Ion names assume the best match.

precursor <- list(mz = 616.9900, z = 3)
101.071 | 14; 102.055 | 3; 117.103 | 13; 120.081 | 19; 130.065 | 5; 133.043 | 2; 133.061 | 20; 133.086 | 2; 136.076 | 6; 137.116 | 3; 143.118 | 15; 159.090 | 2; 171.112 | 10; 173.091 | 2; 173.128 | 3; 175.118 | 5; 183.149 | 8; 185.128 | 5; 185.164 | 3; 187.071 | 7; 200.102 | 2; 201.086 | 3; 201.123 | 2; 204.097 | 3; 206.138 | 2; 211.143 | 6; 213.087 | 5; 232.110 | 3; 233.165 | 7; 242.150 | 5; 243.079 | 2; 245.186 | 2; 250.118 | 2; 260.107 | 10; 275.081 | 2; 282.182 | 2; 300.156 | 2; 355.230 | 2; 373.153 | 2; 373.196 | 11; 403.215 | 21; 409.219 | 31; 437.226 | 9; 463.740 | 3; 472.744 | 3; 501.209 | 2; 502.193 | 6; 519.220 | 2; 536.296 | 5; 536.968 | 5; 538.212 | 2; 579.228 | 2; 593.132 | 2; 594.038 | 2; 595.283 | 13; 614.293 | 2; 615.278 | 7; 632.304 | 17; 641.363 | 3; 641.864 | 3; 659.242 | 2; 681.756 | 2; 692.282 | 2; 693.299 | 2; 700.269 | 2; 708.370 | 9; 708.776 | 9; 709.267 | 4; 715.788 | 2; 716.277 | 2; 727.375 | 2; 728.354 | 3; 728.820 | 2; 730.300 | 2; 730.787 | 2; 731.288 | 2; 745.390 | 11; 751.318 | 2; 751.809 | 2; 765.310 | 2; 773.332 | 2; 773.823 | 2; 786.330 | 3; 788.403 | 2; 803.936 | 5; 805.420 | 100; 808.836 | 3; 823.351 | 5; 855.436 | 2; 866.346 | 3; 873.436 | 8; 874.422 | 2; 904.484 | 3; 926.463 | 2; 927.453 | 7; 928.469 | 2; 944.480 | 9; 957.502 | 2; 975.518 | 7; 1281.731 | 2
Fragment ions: y1 = 175.118; y3 = 409.219; y5 = 595.283; y6 = 708.370; y7 = 805.420; y7^2 = 403.215; y8 = 904.484; y9 = 975.518; b5 = 519.220; b6 = 632.304; b7 = 745.390; b8 = 873.436; b9 = 944.480; y7-NH3 = 788.403; y9-H2O = 957.502; b4-NH3 = 373.153; b5-H2O = 501.209; b5-NH3 = 502.193; b6-H2O = 614.293; b6-NH3 = 615.278; b7-H2O = 727.375; b7-NH3 = 728.354; b8-H2O = 855.436; b9-H2O = 926.463; b9-NH3 = 927.453; a1 = 101.071; AV-CO internal = 143.118; AV internal = 171.112; PL-CO internal = 183.149; LA internal = 185.128; GE internal = 187.071; QA internal = 200.102; PL internal = 211.143; LQ internal = 242.150; PLA internal = 282.182; GEL internal = 300.156; E immonium = 102.055; F immonium = 120.081
Proposed peptide: QGFGELLQAVPLADSFR selected as M+1 (confidence 0.90)
Modifications: none; Calculated monoisotopic mass: 1846.9577 Da; Bonds covered: 10 of 16; Species: Homo sapiens; Measured neutral mass: 1847.948 Da (M+1 peak); Residues whose order the peaks leave open: Q1-E5, A13-D14, S15-F16

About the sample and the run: Biological source: Homo sapiens. The digest was prepared with trypsin. Fragmentation = HCD.